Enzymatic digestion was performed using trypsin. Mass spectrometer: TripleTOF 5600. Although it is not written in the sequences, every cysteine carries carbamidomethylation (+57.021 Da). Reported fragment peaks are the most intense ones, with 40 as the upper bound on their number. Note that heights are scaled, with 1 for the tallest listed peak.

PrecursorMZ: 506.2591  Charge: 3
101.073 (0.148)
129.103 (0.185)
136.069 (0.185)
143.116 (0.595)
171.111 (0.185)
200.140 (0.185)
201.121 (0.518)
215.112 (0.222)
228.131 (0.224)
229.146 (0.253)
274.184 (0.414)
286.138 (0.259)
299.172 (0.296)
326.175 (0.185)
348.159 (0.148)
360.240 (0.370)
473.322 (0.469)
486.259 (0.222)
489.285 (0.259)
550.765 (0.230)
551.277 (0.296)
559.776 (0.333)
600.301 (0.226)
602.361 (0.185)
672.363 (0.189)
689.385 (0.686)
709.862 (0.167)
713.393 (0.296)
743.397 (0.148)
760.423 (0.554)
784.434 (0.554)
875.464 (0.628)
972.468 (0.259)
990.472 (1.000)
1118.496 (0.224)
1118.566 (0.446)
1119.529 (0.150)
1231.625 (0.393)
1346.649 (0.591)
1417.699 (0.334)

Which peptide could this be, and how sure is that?
VADIQDDASELRGK, 99%

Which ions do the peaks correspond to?
129.103: y_1-H2O
143.116: a_2
171.111: b_2
286.138: b_3
360.240: y_3
473.322: y_4
550.765: y_10-H2O++
559.776: y_10++
602.361: y_5
672.363: y_6-NH3
689.385: y_6
743.397: y_7-NH3
760.423: y_7
875.464: y_8
972.468: y_9-H2O
990.472: y_9
1231.625: y_11
1346.649: y_12
1417.699: y_13